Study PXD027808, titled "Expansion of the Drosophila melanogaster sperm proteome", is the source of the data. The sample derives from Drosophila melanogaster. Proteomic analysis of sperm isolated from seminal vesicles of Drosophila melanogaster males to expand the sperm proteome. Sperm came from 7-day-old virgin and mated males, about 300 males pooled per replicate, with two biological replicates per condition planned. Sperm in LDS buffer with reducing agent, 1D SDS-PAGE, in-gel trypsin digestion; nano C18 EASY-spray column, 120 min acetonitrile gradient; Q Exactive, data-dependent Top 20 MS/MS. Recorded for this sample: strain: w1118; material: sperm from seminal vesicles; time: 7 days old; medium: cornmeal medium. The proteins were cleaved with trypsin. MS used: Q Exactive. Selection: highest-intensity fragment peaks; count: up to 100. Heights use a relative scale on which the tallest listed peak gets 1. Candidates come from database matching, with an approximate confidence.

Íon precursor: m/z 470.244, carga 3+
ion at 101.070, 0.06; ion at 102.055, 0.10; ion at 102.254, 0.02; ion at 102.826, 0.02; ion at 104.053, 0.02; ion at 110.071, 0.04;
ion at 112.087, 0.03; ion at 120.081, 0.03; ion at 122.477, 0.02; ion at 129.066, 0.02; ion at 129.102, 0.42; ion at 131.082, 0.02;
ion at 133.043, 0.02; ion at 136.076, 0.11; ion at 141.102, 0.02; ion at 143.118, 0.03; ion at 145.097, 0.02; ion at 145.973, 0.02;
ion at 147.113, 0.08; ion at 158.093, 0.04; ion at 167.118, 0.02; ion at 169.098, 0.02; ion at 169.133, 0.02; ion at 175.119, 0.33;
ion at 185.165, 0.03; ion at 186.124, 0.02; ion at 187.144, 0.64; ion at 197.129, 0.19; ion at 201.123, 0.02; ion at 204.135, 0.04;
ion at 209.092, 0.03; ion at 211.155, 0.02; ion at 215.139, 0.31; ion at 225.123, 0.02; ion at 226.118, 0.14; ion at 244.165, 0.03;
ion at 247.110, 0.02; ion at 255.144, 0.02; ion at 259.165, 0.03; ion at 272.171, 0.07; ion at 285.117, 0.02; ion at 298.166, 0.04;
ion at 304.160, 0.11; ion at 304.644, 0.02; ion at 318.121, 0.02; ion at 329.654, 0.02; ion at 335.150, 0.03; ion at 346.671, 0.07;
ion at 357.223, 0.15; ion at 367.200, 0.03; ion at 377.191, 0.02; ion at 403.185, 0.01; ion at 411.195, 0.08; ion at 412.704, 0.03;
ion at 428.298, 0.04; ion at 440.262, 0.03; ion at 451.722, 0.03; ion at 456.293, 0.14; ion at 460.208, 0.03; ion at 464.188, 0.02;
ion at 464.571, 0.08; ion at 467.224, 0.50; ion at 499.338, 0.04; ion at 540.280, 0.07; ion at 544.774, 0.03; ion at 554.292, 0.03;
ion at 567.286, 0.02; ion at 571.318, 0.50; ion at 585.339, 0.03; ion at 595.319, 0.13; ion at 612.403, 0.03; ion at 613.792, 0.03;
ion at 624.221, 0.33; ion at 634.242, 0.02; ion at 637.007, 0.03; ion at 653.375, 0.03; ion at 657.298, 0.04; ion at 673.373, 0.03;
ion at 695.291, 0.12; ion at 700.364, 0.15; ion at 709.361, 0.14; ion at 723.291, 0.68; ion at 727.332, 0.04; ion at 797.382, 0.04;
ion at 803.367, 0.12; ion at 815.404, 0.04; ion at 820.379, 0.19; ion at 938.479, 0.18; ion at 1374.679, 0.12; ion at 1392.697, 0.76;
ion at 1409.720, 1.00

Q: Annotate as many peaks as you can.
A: y1 175.119, y2 304.160, y3 467.224, y4 595.319, y4(2+) 298.166, y5 709.361, b3 357.223, b4 456.293, b5 571.318, b6 700.364, y1-NH3 158.093, y5-NH3(2+) 346.671, y6-NH3(2+) 411.195, b2-NH3(2+) 120.081, b5-NH3 554.292, b7-NH3 797.382, b9-NH3(2+) 544.774, a4 428.298, precursor-NH3(3+) 464.571, immonium E 102.055, immonium R-NH3 112.087, immonium Y 136.076

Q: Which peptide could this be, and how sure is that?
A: RVTVDENKYER - 0.99

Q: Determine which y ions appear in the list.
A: y1, y2, y3, y4 and y5.

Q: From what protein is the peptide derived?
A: Male fertility factor kl3 (kl-3, A8Y5B7), residues 1065 to 1075.

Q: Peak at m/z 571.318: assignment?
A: m/z 571.318 = b5; the first 5 residues (RVTVD), charge 1+.